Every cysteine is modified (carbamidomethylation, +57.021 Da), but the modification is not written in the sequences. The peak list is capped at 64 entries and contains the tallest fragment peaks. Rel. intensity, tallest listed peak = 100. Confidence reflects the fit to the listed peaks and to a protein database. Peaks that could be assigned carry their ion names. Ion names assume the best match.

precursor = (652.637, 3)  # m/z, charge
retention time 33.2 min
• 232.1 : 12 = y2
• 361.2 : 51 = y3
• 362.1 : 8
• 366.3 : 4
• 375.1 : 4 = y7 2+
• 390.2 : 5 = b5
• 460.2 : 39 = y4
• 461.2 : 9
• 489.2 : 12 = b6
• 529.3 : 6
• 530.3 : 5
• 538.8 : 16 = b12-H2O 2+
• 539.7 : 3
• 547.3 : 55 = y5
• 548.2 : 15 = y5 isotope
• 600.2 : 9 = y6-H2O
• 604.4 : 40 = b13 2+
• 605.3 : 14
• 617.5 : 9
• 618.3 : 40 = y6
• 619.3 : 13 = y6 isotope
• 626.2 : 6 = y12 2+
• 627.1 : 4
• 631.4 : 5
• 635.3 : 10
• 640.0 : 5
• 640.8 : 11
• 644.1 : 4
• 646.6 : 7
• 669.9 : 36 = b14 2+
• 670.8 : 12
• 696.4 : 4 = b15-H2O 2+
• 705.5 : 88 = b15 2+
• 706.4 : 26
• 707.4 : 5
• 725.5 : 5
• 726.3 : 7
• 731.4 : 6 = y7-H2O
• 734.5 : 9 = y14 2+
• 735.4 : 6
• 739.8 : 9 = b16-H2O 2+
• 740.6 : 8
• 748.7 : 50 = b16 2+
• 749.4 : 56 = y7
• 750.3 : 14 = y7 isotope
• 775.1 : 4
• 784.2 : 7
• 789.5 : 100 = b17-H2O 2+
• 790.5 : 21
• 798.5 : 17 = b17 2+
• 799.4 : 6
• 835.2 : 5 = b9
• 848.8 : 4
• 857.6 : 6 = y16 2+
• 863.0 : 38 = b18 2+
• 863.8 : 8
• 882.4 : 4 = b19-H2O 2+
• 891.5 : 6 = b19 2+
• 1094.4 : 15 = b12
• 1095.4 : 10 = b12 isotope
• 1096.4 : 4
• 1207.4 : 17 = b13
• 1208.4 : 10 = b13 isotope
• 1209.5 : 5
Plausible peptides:
1) GGGAFVCGESTALMASVEGR (confidence 99%)
Mods: only the fixed ones; Molecular formula: C80H130N24O29S2; Calculated monoisotopic mass: 1954.8877 Da; Share of listed intensity explained: 78%; Bond coverage: 13 of 19; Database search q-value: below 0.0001; Precursor neutral mass: 1954.889 Da; Residues whose order the peaks leave open: G1-A4, C7-G8, S10-A12

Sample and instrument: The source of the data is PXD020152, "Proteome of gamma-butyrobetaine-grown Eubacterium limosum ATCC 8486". Sample species: Eubacterium limosum. The sample: strain: ATCC 8486; genome: CP019962.1; material: cells; treatment: gamma-butyrobetaine as growth substrate; dose: 50 mM; medium: defined anaerobic low salt medium. Proteins were subjected to digestion with trypsin. Instrument: Orbitrap Fusion. Fragments were measured at unit resolution, so match them within 0.5 m/z.